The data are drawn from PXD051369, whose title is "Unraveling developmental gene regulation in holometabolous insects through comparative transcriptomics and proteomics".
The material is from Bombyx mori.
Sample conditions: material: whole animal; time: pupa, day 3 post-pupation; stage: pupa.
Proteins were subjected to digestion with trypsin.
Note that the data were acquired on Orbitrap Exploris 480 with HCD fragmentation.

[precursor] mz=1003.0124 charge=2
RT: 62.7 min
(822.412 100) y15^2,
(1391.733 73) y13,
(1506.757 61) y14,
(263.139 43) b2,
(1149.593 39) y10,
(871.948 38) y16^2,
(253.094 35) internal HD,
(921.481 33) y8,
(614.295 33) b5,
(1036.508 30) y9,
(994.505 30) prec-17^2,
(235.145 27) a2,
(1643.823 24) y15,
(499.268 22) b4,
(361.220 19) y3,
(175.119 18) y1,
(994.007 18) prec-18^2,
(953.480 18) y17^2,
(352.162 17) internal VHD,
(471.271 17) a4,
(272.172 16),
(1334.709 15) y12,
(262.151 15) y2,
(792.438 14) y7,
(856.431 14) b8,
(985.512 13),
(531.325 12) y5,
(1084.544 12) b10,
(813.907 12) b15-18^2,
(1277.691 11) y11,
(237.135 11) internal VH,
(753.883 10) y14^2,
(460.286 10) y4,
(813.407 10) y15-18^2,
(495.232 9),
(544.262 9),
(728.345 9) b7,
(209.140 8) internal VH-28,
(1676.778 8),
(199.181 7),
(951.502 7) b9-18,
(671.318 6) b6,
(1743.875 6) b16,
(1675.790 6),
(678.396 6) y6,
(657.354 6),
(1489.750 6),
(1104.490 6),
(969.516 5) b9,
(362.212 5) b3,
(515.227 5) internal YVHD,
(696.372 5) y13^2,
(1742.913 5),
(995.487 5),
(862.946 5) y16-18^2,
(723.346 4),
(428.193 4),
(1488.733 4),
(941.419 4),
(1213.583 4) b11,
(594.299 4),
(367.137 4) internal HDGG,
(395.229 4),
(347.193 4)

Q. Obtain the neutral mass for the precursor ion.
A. With 1.00728 as the proton mass, (m/z − 1.00728) × 2 = 2004.010 Da.

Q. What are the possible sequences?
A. VYVHDGGKLDENFAVVSR
Confidence: secure

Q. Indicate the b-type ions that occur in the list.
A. b2, b3, b4, b5, b6, b7, b8, b9, b10, b11 and b16.

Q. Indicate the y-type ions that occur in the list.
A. y1, y2, y3, y4, y5, y6, y7, y8, y9, y10, y11, y12, y13, y14, y15, y16 and y17.

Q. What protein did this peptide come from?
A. Antichymotrypsin-2 (P80034), residues 96 to 113 (shared; other genes: 5).